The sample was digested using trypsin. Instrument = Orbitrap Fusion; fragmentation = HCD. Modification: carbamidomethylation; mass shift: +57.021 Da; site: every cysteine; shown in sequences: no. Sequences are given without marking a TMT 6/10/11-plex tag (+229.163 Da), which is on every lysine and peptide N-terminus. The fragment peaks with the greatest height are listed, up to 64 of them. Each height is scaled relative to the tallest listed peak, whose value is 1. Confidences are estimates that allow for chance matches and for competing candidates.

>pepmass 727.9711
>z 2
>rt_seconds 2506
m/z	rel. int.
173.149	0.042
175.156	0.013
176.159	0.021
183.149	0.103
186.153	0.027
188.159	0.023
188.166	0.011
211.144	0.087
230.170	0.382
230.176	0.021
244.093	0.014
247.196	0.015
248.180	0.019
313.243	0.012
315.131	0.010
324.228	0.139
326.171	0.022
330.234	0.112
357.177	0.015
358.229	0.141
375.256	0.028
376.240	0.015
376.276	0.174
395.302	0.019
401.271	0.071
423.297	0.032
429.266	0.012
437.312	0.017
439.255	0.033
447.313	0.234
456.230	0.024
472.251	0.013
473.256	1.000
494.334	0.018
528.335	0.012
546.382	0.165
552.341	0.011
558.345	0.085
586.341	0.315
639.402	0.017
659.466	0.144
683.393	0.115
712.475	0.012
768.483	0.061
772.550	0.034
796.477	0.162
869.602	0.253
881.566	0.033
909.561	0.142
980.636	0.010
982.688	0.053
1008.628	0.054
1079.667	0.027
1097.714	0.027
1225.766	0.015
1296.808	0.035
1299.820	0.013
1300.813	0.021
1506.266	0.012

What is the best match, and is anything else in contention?
1. QDLPILVAK: 99%

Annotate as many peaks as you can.
183.149 → int LP-CO
211.144 → int LP
230.170 → whole tag
324.228 → int LPI
326.171 → int DLP
330.234 → y4++
358.229 → b1
376.276 → y1
423.297 → int PILV
437.312 → int LPIL
439.255 → int DLPI
447.313 → y2
456.230 → b2-NH3
473.256 → b2
494.334 → int PILVA
546.382 → y3
558.345 → a3
586.341 → b3
659.466 → y4
683.393 → b4
768.483 → a5
772.550 → y5
796.477 → b5
869.602 → y6
881.566 → a6
909.561 → b6
980.636 → a7
982.688 → y7
1008.628 → b7
1079.667 → b8
1097.714 → y8

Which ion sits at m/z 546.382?
At m/z 546.382: y3, corresponding to the last 3 residues (VAK), charge 1+.

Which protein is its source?
Neurocan core protein (Ncan, P55067), residues 88 to 96.